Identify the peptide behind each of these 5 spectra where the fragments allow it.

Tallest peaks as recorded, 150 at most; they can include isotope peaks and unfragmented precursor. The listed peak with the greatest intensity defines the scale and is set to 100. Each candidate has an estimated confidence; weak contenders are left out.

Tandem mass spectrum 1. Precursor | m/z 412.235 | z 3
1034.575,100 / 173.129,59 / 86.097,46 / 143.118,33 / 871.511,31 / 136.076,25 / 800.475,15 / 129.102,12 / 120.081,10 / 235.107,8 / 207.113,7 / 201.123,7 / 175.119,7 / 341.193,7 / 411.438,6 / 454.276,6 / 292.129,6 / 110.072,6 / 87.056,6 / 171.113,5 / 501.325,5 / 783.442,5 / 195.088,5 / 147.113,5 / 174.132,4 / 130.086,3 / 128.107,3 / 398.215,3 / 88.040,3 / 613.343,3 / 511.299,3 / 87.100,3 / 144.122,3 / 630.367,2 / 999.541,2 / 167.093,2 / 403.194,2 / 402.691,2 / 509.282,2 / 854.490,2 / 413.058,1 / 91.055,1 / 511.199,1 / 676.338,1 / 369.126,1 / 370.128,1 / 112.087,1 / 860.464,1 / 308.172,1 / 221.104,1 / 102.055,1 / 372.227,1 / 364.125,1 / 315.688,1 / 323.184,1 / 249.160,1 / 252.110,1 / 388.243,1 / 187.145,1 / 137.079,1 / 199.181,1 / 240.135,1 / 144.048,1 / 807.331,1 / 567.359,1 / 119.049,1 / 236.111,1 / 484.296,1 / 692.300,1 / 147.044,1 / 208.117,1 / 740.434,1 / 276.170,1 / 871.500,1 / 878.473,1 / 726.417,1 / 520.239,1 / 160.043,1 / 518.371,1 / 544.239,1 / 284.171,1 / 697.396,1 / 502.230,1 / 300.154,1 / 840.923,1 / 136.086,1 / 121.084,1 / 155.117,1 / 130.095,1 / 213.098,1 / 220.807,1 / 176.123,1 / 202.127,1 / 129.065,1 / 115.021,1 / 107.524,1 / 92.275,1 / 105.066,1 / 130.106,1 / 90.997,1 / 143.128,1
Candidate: SIYAGIEIGRR
Match confidence: secure
Modified residues: none
Marked peaks:
  86.10 L/I immonium
  87.10 L/I immonium 13C
  102.06 E immonium
  112.09 R-NH3 immonium
  129.07 internal AG
  136.08 Y immonium
  137.08 Y immonium 13C
  143.12 internal GI-CO
  144.12 internal GI-CO 13C
  171.11 internal GI
  173.13 a2
  174.13 a2 13C
  175.12 y1
  176.12 y1 13C
  201.12 b2
  202.13 b2 13C
  207.11 internal YA-CO
  208.12 internal YA-CO 13C
  235.11 internal YA
  236.11 internal YA 13C
  292.13 internal YAG
  300.15 internal GIE
  315.69 y5²⁺
  372.23 y6²⁺
  388.24 y3
  484.30 y4-NH3
  501.33 y4
  509.28 y9-NH3²⁺
  613.34 y5-NH3
  630.37 y5
  783.44 y7-NH3
  800.48 y7
  854.49 y8-NH3
  871.51 y8
  1034.58 y9

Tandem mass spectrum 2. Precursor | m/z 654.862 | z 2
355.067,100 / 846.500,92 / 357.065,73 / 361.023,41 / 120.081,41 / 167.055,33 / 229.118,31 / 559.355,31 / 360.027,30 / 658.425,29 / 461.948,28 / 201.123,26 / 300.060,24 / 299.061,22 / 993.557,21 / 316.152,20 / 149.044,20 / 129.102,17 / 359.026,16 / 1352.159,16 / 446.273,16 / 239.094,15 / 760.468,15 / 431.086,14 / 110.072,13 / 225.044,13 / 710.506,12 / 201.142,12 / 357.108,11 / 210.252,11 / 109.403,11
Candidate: LDSFSTVITGIR
Match confidence: secure
Modified residues: none
Marked peaks:
  120.08 F immonium
  201.12 a2
  229.12 b2
  316.15 b3
  446.27 y4
  559.36 y5
  658.43 y6
  846.50 y8
  993.56 y9

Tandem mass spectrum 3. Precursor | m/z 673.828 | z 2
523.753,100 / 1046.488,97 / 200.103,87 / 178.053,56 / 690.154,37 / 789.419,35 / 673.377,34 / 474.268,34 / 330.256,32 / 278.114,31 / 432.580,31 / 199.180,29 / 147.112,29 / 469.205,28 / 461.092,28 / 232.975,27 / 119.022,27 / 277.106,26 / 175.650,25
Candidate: AQTPC[+57.0215]GIGNTATR
Match confidence: probable
Modified residues: carbamidomethylation on C5
Source protein: Gliding motility-associated C-terminal domain-containing protein (SAMN05444388_102306, A0A1M5IYK5)
Organism: Flavobacterium johnsoniae
Marked peaks:
  200.10 b2
  523.75 y10²⁺
  789.42 y8
  1046.49 y10

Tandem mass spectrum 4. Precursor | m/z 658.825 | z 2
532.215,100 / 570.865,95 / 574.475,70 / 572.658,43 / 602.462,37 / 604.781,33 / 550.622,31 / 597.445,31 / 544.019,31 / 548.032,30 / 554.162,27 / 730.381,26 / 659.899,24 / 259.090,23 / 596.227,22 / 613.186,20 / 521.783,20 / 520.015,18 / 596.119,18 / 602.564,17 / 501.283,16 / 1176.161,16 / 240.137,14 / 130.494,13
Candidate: EEISQPSENRK
Match confidence: uncertain
Marked peaks:
  259.09 b2
  730.38 y6

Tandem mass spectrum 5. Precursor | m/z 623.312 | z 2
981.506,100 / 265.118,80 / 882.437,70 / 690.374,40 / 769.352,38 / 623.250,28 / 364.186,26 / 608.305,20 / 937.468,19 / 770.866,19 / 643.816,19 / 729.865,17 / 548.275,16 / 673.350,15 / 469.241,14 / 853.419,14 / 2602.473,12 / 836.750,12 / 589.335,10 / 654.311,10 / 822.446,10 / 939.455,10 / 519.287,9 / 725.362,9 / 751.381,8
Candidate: TYVIDFC[+57.0215]LSK
Match confidence: probable
Modified residues: carbamidomethylation on C7
Source protein: DUF4476 domain-containing protein (SAMN05444388_11121, A0A1M5T7S6)
Organism: Flavobacterium johnsoniae
Marked peaks:
  265.12 b2
  364.19 b3
  769.35 y6
  882.44 y7
  981.51 y8

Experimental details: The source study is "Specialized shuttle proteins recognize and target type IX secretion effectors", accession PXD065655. Taxon: Flavobacterium johnsoniae. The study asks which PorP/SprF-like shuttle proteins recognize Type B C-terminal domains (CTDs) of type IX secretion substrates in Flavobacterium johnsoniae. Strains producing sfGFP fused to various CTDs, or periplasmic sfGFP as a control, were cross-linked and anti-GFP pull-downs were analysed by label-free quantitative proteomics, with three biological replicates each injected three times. The enzyme used for digestion was trypsin. Run on Q Exactive Plus. Where isotope peaks gave a fragment's charge, it was converted to its singly charged m/z.